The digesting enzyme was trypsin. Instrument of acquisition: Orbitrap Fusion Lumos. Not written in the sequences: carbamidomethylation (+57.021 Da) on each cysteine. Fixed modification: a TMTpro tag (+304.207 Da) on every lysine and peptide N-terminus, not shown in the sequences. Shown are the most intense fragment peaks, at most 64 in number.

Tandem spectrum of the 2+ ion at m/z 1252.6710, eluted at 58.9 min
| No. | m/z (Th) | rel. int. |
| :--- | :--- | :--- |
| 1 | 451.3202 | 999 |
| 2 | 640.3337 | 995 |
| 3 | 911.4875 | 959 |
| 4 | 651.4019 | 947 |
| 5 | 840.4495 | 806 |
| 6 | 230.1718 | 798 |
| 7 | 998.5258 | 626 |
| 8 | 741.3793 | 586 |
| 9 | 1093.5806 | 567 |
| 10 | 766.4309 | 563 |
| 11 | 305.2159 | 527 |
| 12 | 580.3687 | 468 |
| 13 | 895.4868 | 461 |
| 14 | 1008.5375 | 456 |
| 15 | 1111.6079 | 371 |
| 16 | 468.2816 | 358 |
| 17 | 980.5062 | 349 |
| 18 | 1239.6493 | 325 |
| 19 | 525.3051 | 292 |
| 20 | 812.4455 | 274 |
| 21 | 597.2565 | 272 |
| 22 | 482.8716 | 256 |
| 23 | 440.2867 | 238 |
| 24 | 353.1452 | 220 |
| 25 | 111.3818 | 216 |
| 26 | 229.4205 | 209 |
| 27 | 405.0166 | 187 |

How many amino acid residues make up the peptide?
17 residues.

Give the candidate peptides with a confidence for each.
YGDTVASLQAWLEDAEK, 99%

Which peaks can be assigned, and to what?
whole tag 305.2159, a1 440.2867, y1 451.3202, b1 468.2816, b2 525.3051, y2 580.3687, b3 640.3337, y3 651.4019, b4 741.3793, y4 766.4309, b5 840.4495, y5 895.4868, b6 911.4875, b7-H2O 980.5062, b7 998.5258, b8-H2O 1093.5806, b8 1111.6079, b9 1239.6493

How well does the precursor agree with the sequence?
The calculated m/z comes out at 1252.6619, for an error of +7.3 ppm.

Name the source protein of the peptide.
Nesprin-1 (Syne1, Q6ZWR6), residues 618 to 634.

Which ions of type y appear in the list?
y1, y2, y3, y4 and y5.